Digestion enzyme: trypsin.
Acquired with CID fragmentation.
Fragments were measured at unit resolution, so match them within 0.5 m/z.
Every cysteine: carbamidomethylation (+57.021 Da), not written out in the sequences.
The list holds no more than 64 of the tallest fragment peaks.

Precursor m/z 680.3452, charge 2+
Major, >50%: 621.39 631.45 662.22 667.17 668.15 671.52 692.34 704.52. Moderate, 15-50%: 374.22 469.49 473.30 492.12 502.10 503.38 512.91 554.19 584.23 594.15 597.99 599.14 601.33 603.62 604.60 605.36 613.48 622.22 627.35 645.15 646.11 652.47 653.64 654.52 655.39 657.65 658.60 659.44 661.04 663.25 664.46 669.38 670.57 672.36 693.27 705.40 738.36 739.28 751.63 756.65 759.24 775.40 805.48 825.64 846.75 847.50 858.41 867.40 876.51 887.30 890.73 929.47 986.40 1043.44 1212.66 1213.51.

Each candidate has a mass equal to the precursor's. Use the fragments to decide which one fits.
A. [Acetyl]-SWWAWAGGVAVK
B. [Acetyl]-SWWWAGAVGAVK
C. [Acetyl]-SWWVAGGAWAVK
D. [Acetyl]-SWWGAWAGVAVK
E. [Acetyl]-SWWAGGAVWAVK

Selected: B, [Acetyl]-SWWWAGAVGAVK. How many b and y ions does each candidate match? 8 for A, 11 for B, 9 for C, 6 for D and 5 for E.

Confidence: secure, 99%
Fragment ions: 374.22 y4 | 473.30 y5 | 502.10 b3 | 584.23 y7-NH3 | 601.33 y7 | 671.52 precursor-H2O²⁺ | 759.24 b5 | 858.41 y9 | 887.30 b7 | 986.40 b8 | 1043.44 b9 | 1213.51 b11